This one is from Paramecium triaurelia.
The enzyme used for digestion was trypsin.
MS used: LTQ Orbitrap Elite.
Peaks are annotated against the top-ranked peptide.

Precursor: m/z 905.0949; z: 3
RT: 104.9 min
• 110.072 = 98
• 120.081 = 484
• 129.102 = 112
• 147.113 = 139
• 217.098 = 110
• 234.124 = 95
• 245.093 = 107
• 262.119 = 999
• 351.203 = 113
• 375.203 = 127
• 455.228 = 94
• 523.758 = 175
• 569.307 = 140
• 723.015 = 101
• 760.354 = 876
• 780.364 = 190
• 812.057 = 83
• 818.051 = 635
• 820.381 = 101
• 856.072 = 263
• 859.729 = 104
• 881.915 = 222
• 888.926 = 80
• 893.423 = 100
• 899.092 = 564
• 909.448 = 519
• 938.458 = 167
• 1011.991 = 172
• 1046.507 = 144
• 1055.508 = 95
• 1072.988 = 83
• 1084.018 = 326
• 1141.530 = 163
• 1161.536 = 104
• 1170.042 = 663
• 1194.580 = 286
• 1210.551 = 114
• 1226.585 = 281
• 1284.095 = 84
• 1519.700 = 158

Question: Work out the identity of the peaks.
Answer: 147.113 y(1) +K; 351.203 y(3) +GF; 569.307 y(5) +AF; 909.448 y(8) +PQD; 455.228 y(8)^2; 1046.507 y(9) +H; 523.758 y(9)^2; 1161.536 y(10) +D; 1519.700 y(13) +PNF; 760.354 y(13)^2; 881.915 y(15)^2 +KD; 938.458 y(16)^2 +L; 1011.991 y(17)^2 +F; 1055.508 y(18)^2 +S; 1084.018 y(19)^2 +G; 1141.530 y(20)^2 +D; 1170.042 y(21)^2 +G; 780.364 y(21)^3; 1226.585 y(22)^2 +L; 856.072 y(23)^3 +N; 262.119 b(2) +FN; 375.203 b(3) +L; 1194.580 b(11); 1072.988 b(19)^2; 1210.551 b(22)^2 +AFG; 1284.095 b(23)^2 +F; 129.102 y(1)-18; 245.093 b(2)-17; 234.124 a(2); 899.092 precursor-18^3; 110.072 imm H; 120.081 imm F

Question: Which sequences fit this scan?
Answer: FNLGDGSFLKDPNFDHPQDAFGFK (confidence 0.99)